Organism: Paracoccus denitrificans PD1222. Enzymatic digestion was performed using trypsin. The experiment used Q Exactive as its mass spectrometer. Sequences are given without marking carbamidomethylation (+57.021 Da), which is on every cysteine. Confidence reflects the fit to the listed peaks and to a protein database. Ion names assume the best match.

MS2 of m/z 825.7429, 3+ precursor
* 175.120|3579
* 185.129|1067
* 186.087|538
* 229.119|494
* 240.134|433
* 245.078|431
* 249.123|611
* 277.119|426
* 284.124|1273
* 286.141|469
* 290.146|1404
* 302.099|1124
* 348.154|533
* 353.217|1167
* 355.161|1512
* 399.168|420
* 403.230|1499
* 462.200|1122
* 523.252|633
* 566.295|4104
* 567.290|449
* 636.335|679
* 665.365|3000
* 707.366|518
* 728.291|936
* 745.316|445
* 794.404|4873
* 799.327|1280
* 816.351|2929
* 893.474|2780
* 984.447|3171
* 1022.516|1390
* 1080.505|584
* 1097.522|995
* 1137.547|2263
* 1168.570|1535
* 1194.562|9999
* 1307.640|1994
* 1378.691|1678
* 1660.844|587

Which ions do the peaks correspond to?
y1 (175.12), y2 (290.15), y3 (403.23), y4 (566.30), y5 (665.37), y6 (794.40), y7 (893.47), y8 (1022.52), y9 (1137.55), y10 (1194.56), y11 (1307.64), y12 (1378.69), b2 (277.12), b3 (348.15), b4 (462.20), b7 (745.32), b8 (816.35), b10 (984.45), b11 (1097.52), b12 (1168.57), b7-17 (728.29), b8-17 (799.33), b11-17 (1080.51), a2 (249.12), int. AI (185.13), int. AN (186.09), int. EV (229.12), int. APA (240.13), int. DE (245.08), int. PGE (284.12), int. IGD (286.14), int. GDE (302.10), int. APAI (353.22), int. PGEA (355.16), int. PGEAPA (523.25)

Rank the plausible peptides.
EFANPGEAPAIAIGDEVEVYLDR
Posterior probability: 0.99

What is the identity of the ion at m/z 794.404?
At m/z 794.404 the ion is y6, which denotes the last 6 residues (EVYLDR), charge 1+.

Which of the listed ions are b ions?
b2, b3, b4, b7, b8, b10, b11 and b12.